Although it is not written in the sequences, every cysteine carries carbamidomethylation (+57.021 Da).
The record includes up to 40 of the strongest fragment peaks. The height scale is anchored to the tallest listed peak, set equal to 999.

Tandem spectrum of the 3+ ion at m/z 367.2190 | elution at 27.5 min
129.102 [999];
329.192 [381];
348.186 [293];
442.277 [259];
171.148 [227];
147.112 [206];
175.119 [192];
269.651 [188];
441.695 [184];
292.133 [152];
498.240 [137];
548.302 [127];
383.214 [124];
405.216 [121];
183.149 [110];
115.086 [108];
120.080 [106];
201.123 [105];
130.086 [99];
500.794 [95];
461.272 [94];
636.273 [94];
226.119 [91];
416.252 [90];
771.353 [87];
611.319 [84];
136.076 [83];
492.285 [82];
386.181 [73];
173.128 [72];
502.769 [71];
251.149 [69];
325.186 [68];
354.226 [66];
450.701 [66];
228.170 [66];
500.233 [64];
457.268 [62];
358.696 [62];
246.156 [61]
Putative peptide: VKPLNSLSNK
Confidence in the match: confident, 99%
Modified residues: none
Monoisotopic mass: 1098.6397 Da
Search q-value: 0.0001
Neutral mass: 1098.635 Da
Peak identities: {"129.10": "y1-H2O", "130.09": "y1-NH3", "147.11": "y1", "228.17": "b2", "348.19": "y3", "461.27": "y4", "500.79": "y9++", "548.30": "y5"}

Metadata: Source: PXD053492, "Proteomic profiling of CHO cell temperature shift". Species of origin: Cricetulus griseus. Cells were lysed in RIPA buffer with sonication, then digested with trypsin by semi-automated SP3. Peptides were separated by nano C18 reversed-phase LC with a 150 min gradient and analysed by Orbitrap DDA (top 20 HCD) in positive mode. Recorded for this sample: strain: CHO-K1 (monoclonal antibody producing); material: cells; medium: SFM-II; treatment: temperature shift to 31 °C. enzyme=trypsin. The peptide ions were fragmented by HCD; the mass spectrometer was Orbitrap Eclipse.